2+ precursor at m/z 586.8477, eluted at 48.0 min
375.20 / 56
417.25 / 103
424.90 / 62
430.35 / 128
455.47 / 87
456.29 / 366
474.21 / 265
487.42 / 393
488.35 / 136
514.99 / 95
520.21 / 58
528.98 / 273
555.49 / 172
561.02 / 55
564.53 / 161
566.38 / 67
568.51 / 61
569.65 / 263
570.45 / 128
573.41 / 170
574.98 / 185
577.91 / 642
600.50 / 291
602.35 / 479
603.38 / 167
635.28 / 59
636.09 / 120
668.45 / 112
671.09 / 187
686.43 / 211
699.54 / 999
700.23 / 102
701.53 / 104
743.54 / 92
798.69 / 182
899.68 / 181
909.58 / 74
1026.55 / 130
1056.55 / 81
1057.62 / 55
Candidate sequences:
1. SGETVVIGGLIK: 99%
Elemental formula: C52H93N13O17
Monoisotopic mass: 1171.6812 Da
Bond coverage: 8 of 11
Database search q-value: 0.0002
Observed mass: 1171.681 Da
Labelled peaks:
ion	m/z
b4	375.20
y4	430.35
b5-H2O	456.29
b5	474.21
y5	487.42
y5 isotope	488.35
y10++	514.99
b6	573.41
precursor-H2O++	577.91
y6	600.50
b7-H2O	668.45
b7	686.43
y7	699.54
b8	743.54
y8	798.69
y9	899.68
b11	1026.55

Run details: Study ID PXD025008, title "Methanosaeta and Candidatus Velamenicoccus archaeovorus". Sample conditions: run type: fraction series; organism: Methanosaeta and Candidatus Velamenicoccus archaeovorus (enrichment culture); material: cells; medium: methanogenic medium with limonene as carbon source; extract: 10 000 S pellet (10kS cells); fraction: gel slice 04. Proteolytic enzyme: trypsin. Precursors were fragmented using CID; instrument: LTQ Orbitrap Velos. The fragment scans are low resolution (about ±0.5 m/z).